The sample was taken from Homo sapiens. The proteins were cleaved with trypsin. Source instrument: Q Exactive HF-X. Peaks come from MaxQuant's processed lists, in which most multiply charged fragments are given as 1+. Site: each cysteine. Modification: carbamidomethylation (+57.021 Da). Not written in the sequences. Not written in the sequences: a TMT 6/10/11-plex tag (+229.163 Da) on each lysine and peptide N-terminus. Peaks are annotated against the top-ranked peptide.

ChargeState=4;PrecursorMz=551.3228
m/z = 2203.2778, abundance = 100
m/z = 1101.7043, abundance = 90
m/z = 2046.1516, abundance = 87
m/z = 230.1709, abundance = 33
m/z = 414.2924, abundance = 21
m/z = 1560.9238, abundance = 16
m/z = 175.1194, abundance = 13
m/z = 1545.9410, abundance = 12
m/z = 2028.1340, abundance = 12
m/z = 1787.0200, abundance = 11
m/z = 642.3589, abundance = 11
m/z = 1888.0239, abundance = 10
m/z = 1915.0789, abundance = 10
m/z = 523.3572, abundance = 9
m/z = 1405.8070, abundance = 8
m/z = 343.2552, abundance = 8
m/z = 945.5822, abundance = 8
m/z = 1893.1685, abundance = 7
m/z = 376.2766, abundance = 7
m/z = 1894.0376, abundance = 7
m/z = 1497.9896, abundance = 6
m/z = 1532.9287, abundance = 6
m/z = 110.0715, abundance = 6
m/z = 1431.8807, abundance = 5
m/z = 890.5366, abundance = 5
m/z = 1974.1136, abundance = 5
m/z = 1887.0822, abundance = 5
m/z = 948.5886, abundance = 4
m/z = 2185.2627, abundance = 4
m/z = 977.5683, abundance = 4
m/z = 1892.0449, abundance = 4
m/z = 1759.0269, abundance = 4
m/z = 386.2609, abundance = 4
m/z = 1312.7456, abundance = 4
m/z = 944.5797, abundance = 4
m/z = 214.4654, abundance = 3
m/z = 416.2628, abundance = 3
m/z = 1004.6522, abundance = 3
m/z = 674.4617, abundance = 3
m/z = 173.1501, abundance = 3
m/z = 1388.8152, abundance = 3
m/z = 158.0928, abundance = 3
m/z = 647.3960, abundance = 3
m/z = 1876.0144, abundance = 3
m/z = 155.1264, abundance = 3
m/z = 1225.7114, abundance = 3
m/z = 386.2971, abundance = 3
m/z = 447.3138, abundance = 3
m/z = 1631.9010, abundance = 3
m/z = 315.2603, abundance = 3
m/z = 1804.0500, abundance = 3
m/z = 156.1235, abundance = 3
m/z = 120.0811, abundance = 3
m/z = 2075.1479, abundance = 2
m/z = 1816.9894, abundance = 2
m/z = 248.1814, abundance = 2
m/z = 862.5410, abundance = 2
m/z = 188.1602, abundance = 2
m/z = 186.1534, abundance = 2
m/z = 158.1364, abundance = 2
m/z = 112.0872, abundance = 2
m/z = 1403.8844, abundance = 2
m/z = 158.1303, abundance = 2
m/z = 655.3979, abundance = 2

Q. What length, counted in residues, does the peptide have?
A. It has 13 residues.

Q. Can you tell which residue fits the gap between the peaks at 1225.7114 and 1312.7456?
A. Here the gap is 87.0342, a match for serine (S) with its residue mass of 87.0320.

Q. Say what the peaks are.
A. immonium R-NH3 = 112.0872, y1-NH3 = 158.0928, y1 = 175.1194, intact tag = 230.1709, y3 = 416.2628, y5 = 642.3589, b2 = 674.4617, a4 = 862.5410, b4 = 890.5366, b5 = 977.5683, y8 = 1225.7114, y9 = 1312.7456, a7 = 1403.8844, b7 = 1431.8807, a8 = 1532.9287, b8 = 1560.9238, a10 = 1759.0269, b10 = 1787.0200, a11 = 1887.0822, b11 = 1915.0789

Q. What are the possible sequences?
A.
1. SKSESPKEPEQLR 0.99

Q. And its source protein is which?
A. Heterogeneous nuclear ribonucleoprotein A1 (HNRNPA1, P09651), residues 2 to 14; it is shared, with other genes numbering 1.

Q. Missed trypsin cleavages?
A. The chain stayed uncut after K2 and K7, which makes 2.

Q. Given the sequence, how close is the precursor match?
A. The m/z should be 551.3229 in theory, so the error is -0.2 ppm.

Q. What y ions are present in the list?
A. y1, y3, y5, y8 and y9.